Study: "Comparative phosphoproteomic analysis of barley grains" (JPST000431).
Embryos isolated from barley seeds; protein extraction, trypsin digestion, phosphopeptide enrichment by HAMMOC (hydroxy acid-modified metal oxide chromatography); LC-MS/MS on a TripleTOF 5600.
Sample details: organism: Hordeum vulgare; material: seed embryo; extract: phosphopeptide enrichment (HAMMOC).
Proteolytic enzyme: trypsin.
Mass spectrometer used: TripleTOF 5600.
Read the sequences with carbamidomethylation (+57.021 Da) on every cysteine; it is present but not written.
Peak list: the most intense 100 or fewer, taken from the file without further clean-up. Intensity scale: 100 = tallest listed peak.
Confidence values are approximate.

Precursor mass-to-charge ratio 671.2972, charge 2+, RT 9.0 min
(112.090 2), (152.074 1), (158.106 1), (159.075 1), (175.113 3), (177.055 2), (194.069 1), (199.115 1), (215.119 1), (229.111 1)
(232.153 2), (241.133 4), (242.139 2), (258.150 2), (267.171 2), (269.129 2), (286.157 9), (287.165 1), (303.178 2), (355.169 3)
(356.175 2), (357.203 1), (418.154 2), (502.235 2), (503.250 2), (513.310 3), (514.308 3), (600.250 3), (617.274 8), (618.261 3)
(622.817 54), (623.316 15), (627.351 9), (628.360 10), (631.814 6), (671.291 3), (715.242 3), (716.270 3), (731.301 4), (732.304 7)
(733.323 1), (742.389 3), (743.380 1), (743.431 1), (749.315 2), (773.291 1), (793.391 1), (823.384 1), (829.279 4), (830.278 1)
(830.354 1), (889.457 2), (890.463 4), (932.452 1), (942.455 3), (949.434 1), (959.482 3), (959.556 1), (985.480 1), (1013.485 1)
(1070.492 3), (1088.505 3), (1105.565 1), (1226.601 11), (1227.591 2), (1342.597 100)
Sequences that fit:
- RES[Phospho]FDNPLAGR (prob. 99%)
Molecular formula: C53H85N18O21P; Precursor error: -5.6 ppm; Cleavages seen: 5 of 10; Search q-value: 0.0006; Stretches of unproven order: R1-S3, P7-L8, A9-R11
Matched peaks: a2 258.15, b2-NH3 269.13, y3 303.18, b3-H3PO4 355.17, b4-H3PO4 502.24, y5 513.31, b5-H3PO4 617.27, y6 627.35, b5 715.24, b6-H3PO4 731.30, y7 742.39, b6 829.28, b6 M+1 830.28, y8 889.46